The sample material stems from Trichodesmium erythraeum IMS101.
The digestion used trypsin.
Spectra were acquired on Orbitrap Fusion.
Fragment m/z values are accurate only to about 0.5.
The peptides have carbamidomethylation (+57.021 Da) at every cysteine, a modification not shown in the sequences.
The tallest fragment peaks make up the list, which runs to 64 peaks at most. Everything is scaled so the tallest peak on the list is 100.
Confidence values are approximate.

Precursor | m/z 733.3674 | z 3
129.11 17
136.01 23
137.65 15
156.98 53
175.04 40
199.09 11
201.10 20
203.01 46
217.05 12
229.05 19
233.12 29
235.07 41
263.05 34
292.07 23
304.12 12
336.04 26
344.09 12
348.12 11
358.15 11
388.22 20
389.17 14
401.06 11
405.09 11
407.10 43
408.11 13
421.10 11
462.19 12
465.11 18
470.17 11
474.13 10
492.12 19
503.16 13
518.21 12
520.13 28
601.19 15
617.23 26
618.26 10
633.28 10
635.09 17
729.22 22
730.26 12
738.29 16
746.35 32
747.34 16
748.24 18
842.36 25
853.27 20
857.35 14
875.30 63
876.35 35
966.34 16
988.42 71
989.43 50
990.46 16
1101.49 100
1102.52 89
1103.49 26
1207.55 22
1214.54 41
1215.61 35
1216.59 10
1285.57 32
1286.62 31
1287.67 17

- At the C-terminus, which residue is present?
  Lysine (K)

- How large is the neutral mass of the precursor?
  The calculation (m/z − 1.00728) × 3 returns 2197.080 Da.

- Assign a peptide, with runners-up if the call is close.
  SDFDLDGYAILLEENDKLK
Probability correct: 0.99

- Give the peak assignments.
  136.01 is imm(Y) | 175.04 is a2 | 203.01 is b2 | 233.12 is b4++ | 388.22 is y3 | 465.11 is b4 | 503.16 is y4 | 617.23 is y5 | 618.26 is y5 13C | 729.22 is y6-NH3 | 730.26 is y6-NH3 13C | 746.35 is y6 | 747.34 is y6 13C | 857.35 is y7-H2O | 875.30 is y7 | 876.35 is y7 13C | 988.42 is y8 | 989.43 is y8 13C | 1101.49 is y9 | 1214.54 is y10 | 1215.61 is y10 13C | 1285.57 is y11 | 1286.62 is y11 13C

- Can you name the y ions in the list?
  y3, y4, y5, y6, y7, y8, y9, y10 and y11.

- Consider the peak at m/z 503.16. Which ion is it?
  The signal at m/z 503.16 corresponds to y4, namely the last 4 residues (DKLK), charge 1+.